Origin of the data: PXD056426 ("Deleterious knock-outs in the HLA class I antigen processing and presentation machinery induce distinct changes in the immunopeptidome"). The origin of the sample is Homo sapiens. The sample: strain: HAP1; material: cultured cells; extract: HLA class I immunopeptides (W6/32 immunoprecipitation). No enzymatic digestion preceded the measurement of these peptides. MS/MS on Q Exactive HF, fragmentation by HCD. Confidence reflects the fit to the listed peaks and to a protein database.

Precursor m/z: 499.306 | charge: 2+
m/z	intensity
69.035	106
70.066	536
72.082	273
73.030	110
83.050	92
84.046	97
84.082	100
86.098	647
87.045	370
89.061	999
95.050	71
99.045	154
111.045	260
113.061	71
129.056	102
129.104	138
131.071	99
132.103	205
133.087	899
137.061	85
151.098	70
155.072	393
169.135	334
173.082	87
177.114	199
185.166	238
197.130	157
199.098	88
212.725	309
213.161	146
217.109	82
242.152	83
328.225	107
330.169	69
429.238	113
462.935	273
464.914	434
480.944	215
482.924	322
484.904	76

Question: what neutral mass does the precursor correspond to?
996.597 Da. Working: subtract the proton mass 1.00728 from the m/z, then multiply by 2.

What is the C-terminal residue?
Leucine or isoleucine, L/I.

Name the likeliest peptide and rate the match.
LVTDIQPVL, 98%

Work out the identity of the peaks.
132.103 y1+; 328.225 y3+; 213.161 b2+; 429.238 b4+; 185.166 a2+; 330.169 int TDI; 70.066 imm. P; 72.082 imm. V; 84.046 imm. Q-NH3; 86.098 imm. L/I